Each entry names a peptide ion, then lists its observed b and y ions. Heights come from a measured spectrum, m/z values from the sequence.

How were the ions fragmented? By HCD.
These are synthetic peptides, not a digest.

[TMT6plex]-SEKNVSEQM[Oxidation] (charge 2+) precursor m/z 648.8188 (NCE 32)
166.053 = 65 (y1); 294.112 = 33 (y2);
344.695 = 7 (b4²⁺); 394.229 = 15 (b5²⁺);
574.340 = 20 (b3); 688.383 = 51 (b4);
787.451 = 100 (b5); 874.483 = 61 (b6);
1003.526 = 99 (b7); 1131.584 = 40 (b8)

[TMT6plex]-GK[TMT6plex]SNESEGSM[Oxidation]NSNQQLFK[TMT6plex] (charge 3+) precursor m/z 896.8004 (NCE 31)
287.192 = 2 (b1); 322.728 = 4 (b2²⁺);
366.244 = 2 (b3²⁺); 376.276 = 70 (y1);
423.266 = 8 (b4²⁺); 446.776 = 2 (y5²⁺);
487.787 = 26 (b5²⁺); 523.344 = 100 (y2);
531.303 = 10 (b6²⁺); 595.825 = 45 (b7²⁺);
604.335 = 2 (y8²⁺); 624.335 = 16 (b8²⁺);
636.428 = 73 (y3); 644.450 = 5 (b2);
667.851 = 24 (b9²⁺); 677.853 = 5 (y9²⁺);
721.369 = 2 (y10²⁺); 741.369 = 25 (b10²⁺);
749.880 = 7 (y11²⁺); 764.487 = 63 (y4);
798.390 = 37 (b11²⁺); 841.906 = 27 (b12²⁺);
857.917 = 6 (y13²⁺); 892.545 = 31 (y5);
898.928 = 40 (b13²⁺); 962.957 = 47 (b14²⁺);
974.567 = 12 (b5); 1006.588 = 31 (y6);
1026.986 = 46 (b15²⁺); 1061.599 = 12 (b6);
1083.529 = 30 (b16²⁺); 1093.620 = 23 (y7);
1157.063 = 15 (b17²⁺); 1190.642 = 26 (b7);
1207.663 = 19 (y8); 1247.663 = 9 (b8);
1334.695 = 10 (b9); 1481.731 = 5 (b10);
1498.752 = 6 (y11)

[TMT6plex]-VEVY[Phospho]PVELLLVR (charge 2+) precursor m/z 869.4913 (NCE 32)
175.119 = 56 (y1); 274.187 = 15 (y2);
329.239 = 100 (b1); 387.271 = 21 (y3);
458.281 = 82 (b2); 500.355 = 14 (y4);
557.350 = 24 (b3); 613.440 = 38 (y5);
742.482 = 15 (y6); 800.379 = 46 (b4);
938.603 = 31 (y8); 996.500 = 16 (b6);
1125.543 = 38 (b7); 1181.633 = 17 (y9);
1238.627 = 17 (b8); 1280.701 = 36 (y10);
1351.711 = 17 (b9); 1409.744 = 10 (y11);
1563.864 = 12 (b11)

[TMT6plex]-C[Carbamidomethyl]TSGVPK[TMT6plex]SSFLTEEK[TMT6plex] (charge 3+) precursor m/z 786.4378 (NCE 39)
376.276 = 100 (y1); 390.201 = 47 (b1);
491.249 = 20 (b2); 505.318 = 27 (y2);
578.281 = 33 (b3); 594.844 = 10 (b7²⁺);
634.361 = 17 (y3); 635.302 = 92 (b4);
638.360 = 4 (b8²⁺); 681.876 = 9 (b9²⁺);
734.370 = 70 (b5); 735.409 = 48 (y4);
755.410 = 11 (b10²⁺); 811.952 = 8 (b11²⁺);
812.472 = 16 (y10²⁺); 848.493 = 17 (y5);
890.516 = 6 (y12²⁺); 995.561 = 9 (y6);
1082.593 = 8 (y7); 1169.625 = 16 (y8)

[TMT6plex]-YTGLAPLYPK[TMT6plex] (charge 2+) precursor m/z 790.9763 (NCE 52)
376.276 = 45 (y1); 393.234 = 69 (b1);
473.328 = 66 (y2); 494.281 = 43 (b2);
551.303 = 100 (b3); 636.392 = 50 (y3);
664.387 = 44 (b4); 735.424 = 20 (b5);
832.477 = 2 (b6)

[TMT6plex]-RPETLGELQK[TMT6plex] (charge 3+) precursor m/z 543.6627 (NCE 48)
193.639 = 7 (b1²⁺); 306.687 = 41 (b3²⁺);
357.211 = 15 (b4²⁺); 376.276 = 100 (y1);
386.271 = 42 (b1); 413.753 = 7 (b5²⁺);
442.264 = 23 (b6²⁺); 504.334 = 68 (y2);
506.785 = 49 (b7²⁺); 563.327 = 9 (b8²⁺);
612.367 = 9 (b3); 617.418 = 31 (y3);
713.414 = 9 (b4); 746.461 = 6 (y4);
803.482 = 17 (y5); 826.498 = 6 (b5);
883.520 = 14 (b6); 916.567 = 4 (y6);
1012.562 = 28 (b7); 1125.646 = 3 (b8)

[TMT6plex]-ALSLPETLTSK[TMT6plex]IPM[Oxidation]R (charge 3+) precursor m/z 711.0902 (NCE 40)
175.119 = 27 (y1); 301.207 = 42 (b1);
414.291 = 32 (b2); 419.207 = 4 (y3);
501.323 = 80 (b3); 539.318 = 2 (y7²⁺);
614.407 = 100 (b4); 759.432 = 4 (y11²⁺);
800.490 = 27 (b11²⁺); 840.503 = 22 (b6);
857.032 = 11 (b12²⁺); 859.490 = 2 (y13²⁺);
905.558 = 2 (b13²⁺); 941.551 = 15 (b7);
1054.635 = 6 (b8); 1077.629 = 2 (y7);
1155.682 = 4 (b9); 1242.714 = 3 (b10);
1517.856 = 2 (y11)

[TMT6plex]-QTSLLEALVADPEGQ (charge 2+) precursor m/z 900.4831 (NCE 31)
147.076 = 6 (y1); 204.098 = 11 (y2);
333.140 = 4 (y3); 358.229 = 5 (b1);
430.193 = 100 (y4); 459.276 = 4 (b2);
545.220 = 19 (y5); 546.308 = 5 (b3);
616.257 = 5 (y6); 659.393 = 15 (b4);
715.326 = 4 (y7); 772.477 = 16 (b5);
901.519 = 27 (b6); 972.556 = 33 (b7);
1085.640 = 29 (b8); 1184.709 = 20 (b9);
1255.746 = 9 (b10); 1370.773 = 21 (b11)

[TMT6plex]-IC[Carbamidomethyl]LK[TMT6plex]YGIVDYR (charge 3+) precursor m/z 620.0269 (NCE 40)
175.119 = 18 (y1); 338.182 = 100 (y2);
343.254 = 8 (b1); 453.209 = 1 (y3);
487.317 = 7 (b4²⁺); 503.285 = 7 (b2);
568.849 = 3 (b5²⁺); 597.359 = 17 (b6²⁺);
616.369 = 3 (b3); 653.901 = 7 (b7²⁺);
703.436 = 3 (b8²⁺); 722.383 = 3 (y6);
758.413 = 2 (y10²⁺); 760.949 = 18 (b9²⁺);
885.446 = 3 (y7)

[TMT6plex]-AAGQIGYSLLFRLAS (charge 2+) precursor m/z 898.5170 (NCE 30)
177.087 = 2 (y2); 301.207 = 66 (b1);
372.244 = 50 (b2); 429.266 = 22 (b3);
446.272 = 14 (y4); 557.324 = 58 (b4);
593.341 = 14 (y5); 670.409 = 45 (b5);
706.425 = 13 (y6); 727.430 = 21 (b6);
753.935 = 72 (b12²⁺); 810.477 = 41 (b13²⁺);
819.509 = 8 (y7); 845.996 = 100 (b14²⁺);
890.493 = 44 (b7); 906.541 = 14 (y8);
977.525 = 15 (b8); 1069.604 = 6 (y9);
1090.609 = 15 (b9); 1126.625 = 35 (y10);
1203.693 = 11 (b10); 1239.710 = 18 (y11);
1350.762 = 6 (b11); 1367.768 = 4 (y12);
1424.790 = 13 (y13); 1495.827 = 16 (y14)

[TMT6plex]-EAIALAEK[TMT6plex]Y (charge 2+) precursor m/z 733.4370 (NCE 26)
359.213 = 38 (b1); 430.250 = 48 (b2);
539.339 = 50 (y2); 543.334 = 76 (b3);
614.371 = 56 (b4); 642.900 = 100 (b8²⁺);
668.382 = 32 (y3); 727.455 = 62 (b5);
739.419 = 76 (y4); 798.492 = 41 (b6);
852.503 = 44 (y5); 923.540 = 83 (y6);
927.535 = 40 (b7); 1036.624 = 37 (y7);
1107.661 = 44 (y8)

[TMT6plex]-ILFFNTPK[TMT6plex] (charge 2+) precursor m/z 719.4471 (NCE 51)
343.254 = 100 (b1); 376.276 = 26 (y1);
456.338 = 55 (b2); 473.328 = 42 (y2);
574.376 = 2 (y3); 603.407 = 21 (b3);
688.419 = 1 (y4); 750.475 = 3 (b4);
864.518 = 2 (b5)

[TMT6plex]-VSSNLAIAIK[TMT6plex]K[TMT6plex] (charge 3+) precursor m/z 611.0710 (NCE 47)
329.239 = 48 (b1); 376.276 = 63 (y1);
416.271 = 23 (b2); 423.812 = 5 (y3²⁺);
459.331 = 12 (y4²⁺); 503.303 = 23 (b3);
515.873 = 6 (y5²⁺); 617.346 = 100 (b4);
730.430 = 50 (b5); 733.534 = 20 (y2);
801.467 = 62 (b6); 846.618 = 10 (y3);
914.551 = 22 (b7); 917.655 = 27 (y4);
985.588 = 17 (b8); 1030.739 = 6 (y5);
1098.672 = 5 (b9); 1101.776 = 8 (y6)

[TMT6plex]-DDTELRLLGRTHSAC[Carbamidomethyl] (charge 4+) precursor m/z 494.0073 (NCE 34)
179.048 = 100 (y1); 250.086 = 10 (y2);
345.197 = 7 (b1); 428.572 = 4 (y11³⁺);
460.224 = 21 (b2); 466.935 = 4 (b10³⁺);
480.253 = 6 (b6²⁺); 500.617 = 4 (b11³⁺);
505.268 = 2 (y13³⁺); 536.795 = 1 (b7²⁺);
546.304 = 36 (b12³⁺); 561.272 = 3 (b3);
575.314 = 36 (b13³⁺); 593.337 = 6 (b8²⁺);
598.994 = 28 (b14³⁺); 690.314 = 13 (b4);
750.423 = 1 (b11²⁺)